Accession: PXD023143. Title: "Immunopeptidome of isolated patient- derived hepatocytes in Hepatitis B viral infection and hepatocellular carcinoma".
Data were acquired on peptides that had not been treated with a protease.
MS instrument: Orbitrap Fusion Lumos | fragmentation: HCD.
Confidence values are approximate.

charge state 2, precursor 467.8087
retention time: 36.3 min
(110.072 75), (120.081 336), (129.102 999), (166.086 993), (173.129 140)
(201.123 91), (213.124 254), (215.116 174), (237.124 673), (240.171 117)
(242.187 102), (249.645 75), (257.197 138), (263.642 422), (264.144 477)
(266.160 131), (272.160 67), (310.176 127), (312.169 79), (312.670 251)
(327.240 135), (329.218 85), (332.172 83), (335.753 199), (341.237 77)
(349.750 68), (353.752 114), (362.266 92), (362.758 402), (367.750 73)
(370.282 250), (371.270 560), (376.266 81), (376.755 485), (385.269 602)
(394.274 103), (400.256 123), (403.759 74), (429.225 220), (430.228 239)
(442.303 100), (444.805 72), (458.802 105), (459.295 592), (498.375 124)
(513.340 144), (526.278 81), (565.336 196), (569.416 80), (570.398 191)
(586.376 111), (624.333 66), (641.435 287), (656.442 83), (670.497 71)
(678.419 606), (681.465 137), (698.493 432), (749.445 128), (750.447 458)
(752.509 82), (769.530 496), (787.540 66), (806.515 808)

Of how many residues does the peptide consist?
8 residues in total.

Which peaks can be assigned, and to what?
imm F = 120.081; y1 = 166.086; int. SI-CO = 173.129; int. SI = 201.123; y2 = 237.124; b2-NH3 = 240.171; int. KL = 242.187; b2 = 257.197; int. SIA = 272.160; int. LKS = 329.218; b6-NH3++ = 341.237; b6++ = 349.750; b3 = 370.282; b7-H2O++ = 376.266; b7-NH3++ = 376.755; b7++ = 385.269; int. KSIA = 400.256; y7++ = 403.759; int. LKSI = 442.303; precursor-H2O++ = 458.802; precursor-NH3++ = 459.295; b4 = 498.375; y5 = 565.336; a6 = 670.497; y6 = 678.419; b6-NH3 = 681.465; b6 = 698.493; b7-NH3 = 752.509; b7 = 769.530; y7 = 806.515

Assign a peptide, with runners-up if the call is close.
KKLKSIAF, confident

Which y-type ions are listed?
y1, y2, y5, y6 and y7.

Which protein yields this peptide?
Core histone macro-H2A.1 (MACROH2A1, O75367), residues 301 to 308.

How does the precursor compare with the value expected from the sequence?
That is an error of +1.8 ppm, since the calculated m/z is 467.8078.

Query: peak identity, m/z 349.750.
For m/z 349.750, the assignment is b6++: the first 6 residues (KKLKSI), charge 2+.